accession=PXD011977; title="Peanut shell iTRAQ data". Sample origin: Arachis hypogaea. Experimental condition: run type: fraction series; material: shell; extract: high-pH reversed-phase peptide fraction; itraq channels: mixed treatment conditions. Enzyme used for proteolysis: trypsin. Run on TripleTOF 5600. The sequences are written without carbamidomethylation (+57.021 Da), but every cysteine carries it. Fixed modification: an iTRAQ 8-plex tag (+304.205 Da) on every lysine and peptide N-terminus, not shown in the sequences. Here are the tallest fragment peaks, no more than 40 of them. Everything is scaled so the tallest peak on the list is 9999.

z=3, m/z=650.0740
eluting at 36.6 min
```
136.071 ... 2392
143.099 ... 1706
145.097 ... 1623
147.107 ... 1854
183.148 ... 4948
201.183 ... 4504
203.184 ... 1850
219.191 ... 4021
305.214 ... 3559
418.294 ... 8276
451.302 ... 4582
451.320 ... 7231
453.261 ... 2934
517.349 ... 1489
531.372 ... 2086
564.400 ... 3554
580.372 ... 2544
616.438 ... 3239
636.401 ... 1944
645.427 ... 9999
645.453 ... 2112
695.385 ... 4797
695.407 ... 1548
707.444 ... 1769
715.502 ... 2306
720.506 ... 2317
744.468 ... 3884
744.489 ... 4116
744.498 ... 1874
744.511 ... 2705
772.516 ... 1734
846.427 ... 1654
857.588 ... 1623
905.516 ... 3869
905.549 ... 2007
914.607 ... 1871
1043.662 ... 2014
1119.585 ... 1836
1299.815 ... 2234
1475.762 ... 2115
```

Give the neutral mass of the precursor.
Taking the proton mass 1.00728 off the m/z and then multiplying by 3 gives 1947.200 Da.

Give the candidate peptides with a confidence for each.
IVVVGAGSAGLGVLK
Certainty: secure, 99%
Alternatives: nothing close

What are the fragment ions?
{"intact tag": 305.214, "b1": 418.294, "y1": 451.320, "y2": 564.400, "b3": 616.438, "y13-H2O^2": 707.444, "b4": 715.502, "y4": 720.506, "b5": 772.516}

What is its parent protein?
very-long-chain 3-oxoacyl-CoA synthase (Ahy_A01g000401, A0A445EKD7), residues 776 to 790 (not unique: other genes encoding it, 4).

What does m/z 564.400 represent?
m/z: 564.400 | Ion: y2 | Description: the last 2 residues (LK), charge 1+